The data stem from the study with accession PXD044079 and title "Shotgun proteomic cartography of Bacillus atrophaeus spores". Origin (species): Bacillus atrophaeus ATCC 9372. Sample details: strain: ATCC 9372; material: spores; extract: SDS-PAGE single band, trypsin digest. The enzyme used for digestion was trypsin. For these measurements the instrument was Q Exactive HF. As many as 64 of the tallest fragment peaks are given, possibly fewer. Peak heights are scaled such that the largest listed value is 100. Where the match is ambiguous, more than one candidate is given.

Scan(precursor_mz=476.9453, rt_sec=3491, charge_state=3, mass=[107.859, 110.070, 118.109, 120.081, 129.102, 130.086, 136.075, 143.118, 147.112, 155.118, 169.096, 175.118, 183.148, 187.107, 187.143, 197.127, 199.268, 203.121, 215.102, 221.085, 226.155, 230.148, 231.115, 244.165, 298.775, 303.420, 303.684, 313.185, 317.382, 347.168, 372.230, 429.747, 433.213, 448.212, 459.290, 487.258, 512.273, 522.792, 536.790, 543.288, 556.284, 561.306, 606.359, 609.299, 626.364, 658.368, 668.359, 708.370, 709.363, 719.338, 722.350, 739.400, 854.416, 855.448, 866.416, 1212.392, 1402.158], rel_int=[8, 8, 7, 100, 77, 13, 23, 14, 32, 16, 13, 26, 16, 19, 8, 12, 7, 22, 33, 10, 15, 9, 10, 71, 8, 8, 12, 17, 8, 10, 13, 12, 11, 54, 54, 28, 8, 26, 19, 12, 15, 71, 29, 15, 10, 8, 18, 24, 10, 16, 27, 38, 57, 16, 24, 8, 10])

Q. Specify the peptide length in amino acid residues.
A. It has 12 residues.

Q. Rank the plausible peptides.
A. RFEKPLSDVIPK [high, 99%]

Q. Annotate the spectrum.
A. 120.08 [imm F] | 129.10 [y(1)-H2O+] | 130.09 [y(1)-NH3+] | 147.11 [y(1)+] | 226.16 [y(2)-H2O+] | 244.17 [y(2)+] | 429.75 [b(7)++] | 433.21 [b(3)+] | 487.26 [b(8)++] | 512.27 [PLSDV internal] | 536.79 [b(9)++] | 561.31 [b(4)+] | 658.37 [b(5)+]
Likely also present: QVRGDYFLTGDR (3+), giving 175.12 [y(1)+] | 347.17 [y(3)+] | 448.21 [y(4)+] | 556.28 [b(5)+] | 866.42 [b(7)+]